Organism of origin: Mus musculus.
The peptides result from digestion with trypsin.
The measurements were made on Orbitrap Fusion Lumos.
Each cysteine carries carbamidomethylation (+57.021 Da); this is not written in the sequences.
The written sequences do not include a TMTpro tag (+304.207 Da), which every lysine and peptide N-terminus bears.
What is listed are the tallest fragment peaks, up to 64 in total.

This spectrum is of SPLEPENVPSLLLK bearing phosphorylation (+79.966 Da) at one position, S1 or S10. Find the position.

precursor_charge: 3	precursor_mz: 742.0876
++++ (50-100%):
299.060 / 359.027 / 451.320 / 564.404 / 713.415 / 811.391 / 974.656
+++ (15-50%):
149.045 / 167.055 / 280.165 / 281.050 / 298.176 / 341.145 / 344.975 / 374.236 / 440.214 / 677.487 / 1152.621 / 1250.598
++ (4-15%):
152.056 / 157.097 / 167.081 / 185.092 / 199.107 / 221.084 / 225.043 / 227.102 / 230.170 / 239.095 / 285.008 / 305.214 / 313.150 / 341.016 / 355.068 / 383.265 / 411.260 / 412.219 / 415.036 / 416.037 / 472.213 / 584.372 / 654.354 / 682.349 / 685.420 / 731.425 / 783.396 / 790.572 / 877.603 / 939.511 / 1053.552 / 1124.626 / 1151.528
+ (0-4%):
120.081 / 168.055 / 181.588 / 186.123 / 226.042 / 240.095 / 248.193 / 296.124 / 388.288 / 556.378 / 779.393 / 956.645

The modification is assigned to S1: S(+79.97)PLEPENVPSLLLK. The modification must be on S1, not on S10, to fit b4 at 811.391, y6 at 974.656 and b8 at 1250.598.

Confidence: 0.99
Assigned peaks: 451.320 y1, 564.404 y2, 677.487 y3, 790.572 y4, 877.603 y5, 974.656 y6, 472.213 b1, 682.349 b3, 811.391 b4, 1151.528 b7, 1250.598 b8, 956.645 y6-H2O, 584.372 b3-H3PO4, 713.415 b4-H3PO4, 939.511 b6-H3PO4, 1053.552 b7-H3PO4, 1152.621 b8-H3PO4, 654.354 a3, 783.396 a4, 157.097 PS-CO internal, 167.081 PS-H2O internal, 185.092 PS internal, 199.107 EP-CO internal, 227.102 EP internal, 280.165 PSL-H2O internal, 298.176 PSL internal, 341.145 PEN internal, 411.260 PSLL internal, 440.214 PENV internal, 305.214 tag ion